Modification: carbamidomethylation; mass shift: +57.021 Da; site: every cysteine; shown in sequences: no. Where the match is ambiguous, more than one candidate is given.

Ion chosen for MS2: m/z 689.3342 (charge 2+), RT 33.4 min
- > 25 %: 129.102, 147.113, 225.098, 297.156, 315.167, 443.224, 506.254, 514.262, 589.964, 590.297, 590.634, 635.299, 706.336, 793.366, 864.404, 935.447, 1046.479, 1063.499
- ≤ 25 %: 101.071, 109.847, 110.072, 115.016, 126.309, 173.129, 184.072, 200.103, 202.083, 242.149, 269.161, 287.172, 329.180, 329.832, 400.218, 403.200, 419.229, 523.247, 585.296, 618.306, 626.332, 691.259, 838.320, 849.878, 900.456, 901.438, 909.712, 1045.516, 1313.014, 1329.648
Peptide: (+43.01)-ASIQAASAESSGQK
Confidence in the match: confident, 99%
Alternative assignments: nothing close
Mods: carbamylation on the N-terminus; Molecular formula: C54H92N18O24; Theoretical neutral mass: 1376.6532 Da; Precursor mass error: +0.5 ppm; Share of listed intensity explained: 64%; Cleavages seen: 11 of 13; From protein: Deoxynucleotidyltransferase terminal-interacting protein 2 (DNTTIP2, Q5QJE6); Protein positions: 11-24
Identified fragments:
101.071 → imm. Q
129.102 → y1-18
147.113 → y1
184.072 → b2-18
200.103 → int QA
202.083 → b2
242.149 → int IQ
287.172 → a3
297.156 → b3-18
315.167 → b3
329.180 → int SIQ
400.218 → int SIQA
419.229 → y4
443.224 → b4
506.254 → y5
514.262 → b5
523.247 → y11-18(2+)
585.296 → b6
635.299 → y6
706.336 → y7
793.366 → y8
864.404 → y9
935.447 → y10
1046.479 → b11
1063.499 → y11

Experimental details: The biological source of the sample is Homo sapiens. Recorded for this sample: strain: U2OS; treatment: hydroxyurea; time: 2 h; extract: His10-SUMO-2 conjugate purification (denaturing). Peptides were generated by digestion with trypsin. Tandem mass spectra were obtained by HCD.